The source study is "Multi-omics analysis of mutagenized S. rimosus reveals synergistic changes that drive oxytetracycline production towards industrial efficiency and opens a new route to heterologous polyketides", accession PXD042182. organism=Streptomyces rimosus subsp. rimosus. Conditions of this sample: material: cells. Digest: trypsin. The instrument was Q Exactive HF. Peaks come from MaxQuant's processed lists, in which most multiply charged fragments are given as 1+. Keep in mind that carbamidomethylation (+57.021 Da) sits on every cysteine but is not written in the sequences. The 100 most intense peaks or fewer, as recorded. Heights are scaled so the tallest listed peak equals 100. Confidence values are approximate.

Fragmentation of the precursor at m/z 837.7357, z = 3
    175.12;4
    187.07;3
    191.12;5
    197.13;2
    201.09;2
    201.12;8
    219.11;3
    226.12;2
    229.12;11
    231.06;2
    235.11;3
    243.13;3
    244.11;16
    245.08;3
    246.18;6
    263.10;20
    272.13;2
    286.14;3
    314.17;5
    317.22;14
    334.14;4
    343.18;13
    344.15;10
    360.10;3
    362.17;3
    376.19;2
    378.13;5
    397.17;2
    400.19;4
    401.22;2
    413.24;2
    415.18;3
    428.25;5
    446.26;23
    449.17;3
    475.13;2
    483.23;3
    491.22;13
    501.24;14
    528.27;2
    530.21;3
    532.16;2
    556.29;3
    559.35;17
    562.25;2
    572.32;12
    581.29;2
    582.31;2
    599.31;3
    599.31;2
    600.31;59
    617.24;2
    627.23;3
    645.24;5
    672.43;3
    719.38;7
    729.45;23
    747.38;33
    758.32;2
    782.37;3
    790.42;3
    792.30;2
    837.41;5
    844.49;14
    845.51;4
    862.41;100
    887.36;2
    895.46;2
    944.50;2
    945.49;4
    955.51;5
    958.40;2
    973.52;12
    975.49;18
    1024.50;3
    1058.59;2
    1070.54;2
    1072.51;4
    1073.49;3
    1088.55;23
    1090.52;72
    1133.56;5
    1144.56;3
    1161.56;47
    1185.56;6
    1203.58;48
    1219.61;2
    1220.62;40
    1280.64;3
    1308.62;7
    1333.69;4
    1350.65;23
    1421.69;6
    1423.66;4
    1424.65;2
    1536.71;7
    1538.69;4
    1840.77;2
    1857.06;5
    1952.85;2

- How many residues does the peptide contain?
  Peptide length = 23 residues.

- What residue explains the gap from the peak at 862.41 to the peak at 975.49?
  The two peaks differ by 113.08; this matches leucine or isoleucine (L/I), residue mass 113.08.

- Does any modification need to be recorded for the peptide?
  The answer is no.

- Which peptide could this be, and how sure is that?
  RDGATVFDLDAFDDEDGLIEAVK
Assignment confidence: 99%
Runners-up: none close

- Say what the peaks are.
  246.18: y2; 317.22: y3; 446.26: y4; 559.35: y5; 672.43: y6; 729.45: y7; 844.49: y8; 973.52: y9; 1088.55: y10; 1203.58: y11; 1350.65: y12; 1421.69: y13; 1536.71: y14; 272.13: b2; 400.19: b4; 501.24: b5; 600.31: b6; 747.38: b7; 862.41: b8; 975.49: b9; 1090.52: b10; 1161.56: b11; 1308.62: b12; 1423.66: b13; 1538.69: b14; 1952.85: b18; 428.25: y4-H2O; 955.51: y9-H2O; 1070.54: y10-H2O; 1185.56: y11-H2O; 483.23: b5-H2O; 1072.51: b10-H2O; 1073.49: b10-NH3; 572.32: a6; 719.38: a7; 1133.56: a11; 1280.64: a12; 187.07: internal-DA; 191.12: internal-AF-CO; 201.09: internal-EA; 201.12: internal-TV; 219.11: internal-AF; 229.12: internal-DL; 231.06: internal-DD; 235.11: internal-FD-CO; 243.13: internal-IE; 245.08: internal-DE; 263.10: internal-FD; 286.14: internal-DGL; 314.17: internal-IEA; 334.14: internal-DAF; 344.15: internal-DLD; 360.10: internal-DDE; 362.17: internal-VFD; 376.19: internal-FDL; 378.13: internal-FDD; 413.24: internal-GLIE; 415.18: internal-DLDA; 449.17: internal-DAFD; 475.13: internal-DDED; 491.22: internal-FDLD

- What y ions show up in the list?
  y2, y3, y4, y5, y6, y7, y8, y9, y10, y11, y12, y13 and y14.

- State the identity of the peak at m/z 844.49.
  The identity of the m/z 844.49 peak is y8: the last 8 residues (DGLIEAVK), charge 1+.

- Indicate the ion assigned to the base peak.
  The signal at m/z 862.41 is annotated b8: the first 8 residues (RDGATVFD), charge 1+.

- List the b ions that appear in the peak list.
  b2, b4, b5, b6, b7, b8, b9, b10, b11, b12, b13, b14 and b18.